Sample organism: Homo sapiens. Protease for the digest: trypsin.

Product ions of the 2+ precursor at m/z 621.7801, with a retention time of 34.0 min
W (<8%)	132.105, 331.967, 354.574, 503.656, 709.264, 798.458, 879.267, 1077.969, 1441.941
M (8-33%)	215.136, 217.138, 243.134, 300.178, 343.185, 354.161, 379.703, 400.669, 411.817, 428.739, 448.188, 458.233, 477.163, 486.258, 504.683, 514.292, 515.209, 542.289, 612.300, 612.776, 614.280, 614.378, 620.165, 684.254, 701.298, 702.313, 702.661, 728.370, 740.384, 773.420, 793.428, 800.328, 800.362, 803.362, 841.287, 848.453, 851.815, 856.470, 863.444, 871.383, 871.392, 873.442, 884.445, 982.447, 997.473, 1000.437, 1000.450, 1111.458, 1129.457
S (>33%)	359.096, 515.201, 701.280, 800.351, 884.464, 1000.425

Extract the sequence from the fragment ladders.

The uncharged mass of the precursor at m/z 621.7801 (2+) is 1241.546 Da.

For the y series, read from the C-terminus and start from water plus a proton (19.018):
y 359.096: +340.078 = an unread stretch
y 515.201: +156.105 = R
y 701.280: +186.079 = W
y 800.351: +99.071 = V
y 871.383: +71.032 = A
y 1000.425: +129.042 = E
y 1129.457: +129.032 = E
The last y ion falls 113.10 short of MH+, which corresponds to L/I

b-ion ladder, read starting at the N-terminus, from a single proton (1.007):
b2 243.134: +242.127 = possibly E + L/I, or K + N
b 542.289: +299.155 = possibly L/I + W
b 728.370: +186.081 = W
b 884.464: +156.094 = R
Interval from the last b ion to the full peptide (MH+ less H2O): 340.08 = an unread stretch

From these steps alone: LEEAVWR[340.078]. L is written for L/I.

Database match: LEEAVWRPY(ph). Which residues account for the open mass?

PY(ph) accounts for the 340.078 gap (calc. 340.082).
Total: 1241.548 Da calculated, 1241.546 Da from the precursor.

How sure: confident
Marked peaks:
a_2	215.136
b_2	243.134
WR internal	343.185
b_3-H2O	354.161
y_2	359.096
y_3	515.201
b_5	542.289
p-H2O(2+)	612.776
y_4-NH3	684.254
y_4	701.280
b_6	728.370
y_5	800.351
a_7	856.470
y_6	871.383
b_7	884.464
y_7	1000.425
y_8-H2O	1111.458
y_8	1129.457